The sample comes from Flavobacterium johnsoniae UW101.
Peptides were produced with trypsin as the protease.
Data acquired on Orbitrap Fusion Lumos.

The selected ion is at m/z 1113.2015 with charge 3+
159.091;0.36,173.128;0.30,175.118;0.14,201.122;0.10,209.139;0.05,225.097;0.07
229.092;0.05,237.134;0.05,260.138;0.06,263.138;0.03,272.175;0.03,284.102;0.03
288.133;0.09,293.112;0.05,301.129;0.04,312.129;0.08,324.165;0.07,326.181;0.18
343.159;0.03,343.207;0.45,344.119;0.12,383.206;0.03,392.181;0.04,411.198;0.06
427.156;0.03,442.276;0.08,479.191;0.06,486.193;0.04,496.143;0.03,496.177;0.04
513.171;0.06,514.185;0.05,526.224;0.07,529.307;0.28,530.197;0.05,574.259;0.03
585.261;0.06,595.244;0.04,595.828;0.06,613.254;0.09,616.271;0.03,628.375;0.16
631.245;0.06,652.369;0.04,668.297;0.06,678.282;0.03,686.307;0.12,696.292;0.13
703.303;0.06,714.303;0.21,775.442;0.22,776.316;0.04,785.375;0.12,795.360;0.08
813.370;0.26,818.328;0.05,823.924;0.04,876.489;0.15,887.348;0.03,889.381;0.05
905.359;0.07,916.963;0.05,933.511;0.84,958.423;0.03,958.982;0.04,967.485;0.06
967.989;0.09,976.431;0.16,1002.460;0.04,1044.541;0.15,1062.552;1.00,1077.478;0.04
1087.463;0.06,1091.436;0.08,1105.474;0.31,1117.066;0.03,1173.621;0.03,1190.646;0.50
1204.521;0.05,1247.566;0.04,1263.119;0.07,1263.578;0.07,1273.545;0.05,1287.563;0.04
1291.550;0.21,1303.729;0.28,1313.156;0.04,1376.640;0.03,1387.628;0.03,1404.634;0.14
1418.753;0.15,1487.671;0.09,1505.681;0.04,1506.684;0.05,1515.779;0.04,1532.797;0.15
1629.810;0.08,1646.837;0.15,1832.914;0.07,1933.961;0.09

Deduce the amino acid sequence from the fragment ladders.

For the precursor at m/z 1113.2015 in charge state 3+, the neutral mass is 3336.583 Da.

y ladder, starting at 19.018 for water plus a proton, read from the C-terminus:
y1 175.118: +156.100 = R
y3 343.207: +168.089 = tentatively A + P, order unknown
y4 442.276: +99.069 = V
y5 529.307: +87.031 = S
y6 628.375: +99.068 = V
y7 775.442: +147.067 = F
y8 876.489: +101.047 = T
y9 933.511: +57.022 = G
y10 1062.552: +129.041 = E
y11 1190.646: +128.094 = K
y12 1303.729: +113.083 = L/I
y13 1418.753: +115.024 = D
y14 1532.797: +114.044 = N
y15 1646.837: +114.040 = N
y16 1832.914: +186.077 = W
y17 1933.961: +101.047 = T
MH+ - last y ion: 1403.63 = an unresolved gap

Beginning at a proton (1.007), read the b ions from the N-terminus:
b2 201.122: +200.115 = tentatively L/I + S, or T + V, order unknown
b? 714.303: +513.181 = an unresolved gap
b? 813.370: +99.067 = V
b? 976.431: +163.061 = Y
b? 1105.474: +129.043 = E
b? 1291.550: +186.076 = W
b? 1404.634: +113.084 = L/I
b? 1505.681: +101.047 = T

Together the steps give <gap 200.115><gap 513.181>VYEWLTWNNDLKEGTFVSV<gap 168.089>R, with each open stretch written as its mass. I and L are not distinguished.

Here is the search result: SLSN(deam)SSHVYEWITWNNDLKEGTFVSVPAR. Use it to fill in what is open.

The gap of 200.115 is SL, calculated 200.116.
The gap of 513.181 is SN(deam)SSH, calculated 513.182.
The gap of 168.089 is PA, calculated 168.090.
The peptide's calculated mass is 3336.605 Da.

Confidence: strong, 90%
Explained peaks:
159.091: Imm-W
173.128: a2
175.118: y1
201.122: b2
209.139: int. HV-CO
225.097: int. SH
229.092: int. NN
237.134: int. HV
260.138: int. TW-CO
263.138: int. VY
288.133: int. TW
293.112: int. YE
301.129: int. WN
312.129: int. SSH
324.165: int. SHV
326.181: y3-NH3
343.159: int. NDL
343.207: y3
344.119: int. NND
392.181: int. VYE
411.198: int. SSHV
427.156: int. N(deam)SSH
442.276: y4
479.191: int. YEW
529.307: y5
530.197: int. WNND
595.828: y11++
628.375: y6
652.369: y12++
686.307: a7
696.292: b7-H2O
714.303: b7
775.442: y7
785.375: a8
795.360: b8-H2O
813.370: b8
823.924: y15++
876.489: y8
916.963: y16++
933.511: y9
958.423: b9-H2O
958.982: y17-NH3++
967.485: y17++
967.989: y17++ isotope
976.431: b9
1044.541: y10-H2O
1062.552: y10
1077.478: a10
1087.463: b10-H2O
1105.474: b10
1117.066: y19++
1173.621: y11-NH3
1190.646: y11
1263.119: y21++
1273.545: b11-H2O
1291.550: b11
1303.729: y12
1376.640: a12
1404.634: b12
1418.753: y13
1487.671: b13-H2O
1505.681: b13
1506.684: b13 isotope
1515.779: y14-NH3
1532.797: y14
1629.810: y15-NH3
1646.837: y15
1832.914: y16
1933.961: y17